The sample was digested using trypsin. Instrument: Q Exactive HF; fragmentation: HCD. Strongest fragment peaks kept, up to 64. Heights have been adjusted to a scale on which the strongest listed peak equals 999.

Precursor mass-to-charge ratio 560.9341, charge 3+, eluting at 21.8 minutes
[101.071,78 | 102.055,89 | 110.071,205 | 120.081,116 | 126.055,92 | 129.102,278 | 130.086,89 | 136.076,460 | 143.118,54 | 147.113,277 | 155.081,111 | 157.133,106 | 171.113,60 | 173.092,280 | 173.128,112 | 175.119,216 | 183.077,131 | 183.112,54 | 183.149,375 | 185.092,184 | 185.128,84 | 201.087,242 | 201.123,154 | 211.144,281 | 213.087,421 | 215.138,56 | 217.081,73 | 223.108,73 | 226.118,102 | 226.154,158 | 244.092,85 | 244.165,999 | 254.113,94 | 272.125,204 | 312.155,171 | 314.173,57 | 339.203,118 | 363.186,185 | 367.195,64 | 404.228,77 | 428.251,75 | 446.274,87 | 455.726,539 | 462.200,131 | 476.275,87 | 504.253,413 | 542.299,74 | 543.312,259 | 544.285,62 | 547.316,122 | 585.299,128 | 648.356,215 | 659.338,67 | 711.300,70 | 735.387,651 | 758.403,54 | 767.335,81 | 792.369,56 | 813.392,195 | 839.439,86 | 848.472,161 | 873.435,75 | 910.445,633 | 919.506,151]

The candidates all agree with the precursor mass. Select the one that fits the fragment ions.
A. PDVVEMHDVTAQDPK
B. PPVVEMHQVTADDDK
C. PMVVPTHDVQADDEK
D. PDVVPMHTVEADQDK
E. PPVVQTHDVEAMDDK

A
Matched ions (b and y): 9 for A, 2 for B, 2 for C, 4 for D and 2 for E.

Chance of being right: 99%
Ion assignments:
Imm-Q: 101.071
Imm-E: 102.055
Imm-H: 110.071
y1-H2O: 129.102
y1-NH3: 130.086
y1: 147.113
a2: 185.092
b2: 213.087
y2-H2O: 226.154
y2: 244.165
b3: 312.155
int(DVV): 314.173
b8++: 462.200
y6: 659.338
y7: 758.403
y14++: 792.369
y8: 873.435